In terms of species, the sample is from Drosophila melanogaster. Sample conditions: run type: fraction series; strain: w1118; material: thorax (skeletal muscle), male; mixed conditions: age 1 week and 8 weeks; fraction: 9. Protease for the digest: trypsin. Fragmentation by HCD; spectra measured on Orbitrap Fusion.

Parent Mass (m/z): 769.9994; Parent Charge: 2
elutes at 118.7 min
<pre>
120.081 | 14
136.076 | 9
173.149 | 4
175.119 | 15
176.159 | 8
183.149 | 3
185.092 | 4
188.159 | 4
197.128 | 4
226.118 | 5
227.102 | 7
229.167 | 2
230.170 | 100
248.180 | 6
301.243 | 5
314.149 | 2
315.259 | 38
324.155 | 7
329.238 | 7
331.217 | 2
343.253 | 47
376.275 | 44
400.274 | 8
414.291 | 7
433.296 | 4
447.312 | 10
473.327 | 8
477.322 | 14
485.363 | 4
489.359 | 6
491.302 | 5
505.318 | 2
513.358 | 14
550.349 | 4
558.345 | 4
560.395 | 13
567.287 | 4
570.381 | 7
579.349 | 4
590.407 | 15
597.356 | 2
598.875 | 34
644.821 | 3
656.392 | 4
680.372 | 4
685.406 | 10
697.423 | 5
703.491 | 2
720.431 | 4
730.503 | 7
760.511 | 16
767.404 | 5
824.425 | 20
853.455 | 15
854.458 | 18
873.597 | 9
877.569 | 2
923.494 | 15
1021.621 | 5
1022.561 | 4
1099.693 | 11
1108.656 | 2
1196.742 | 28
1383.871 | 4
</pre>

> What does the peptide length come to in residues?
A total of 10 residues.

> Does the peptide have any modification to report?
Yes - a TMT 6/10/11-plex tag on the N-terminus and a TMT 6/10/11-plex tag on K10.

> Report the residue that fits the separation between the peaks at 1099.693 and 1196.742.
With a residue mass of 97.053, proline (P) matches the gap of 97.049.

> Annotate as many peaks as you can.
376.275 y1 +K[TMT6plex]
477.322 y2 +T
590.407 y3 +L
703.491 y4 +L
760.511 y5 +G
873.597 y6 +L
1099.693 y8 +PE
550.349 y8^2+
1196.742 y9 +P
598.875 y9^2+
343.253 b1 +[TMT6plex]-L
315.259 a1
324.155 internal PPE
230.170 whole tag

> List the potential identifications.
[TMT6plex]-LPPELGLLTK[TMT6plex], firm, 99%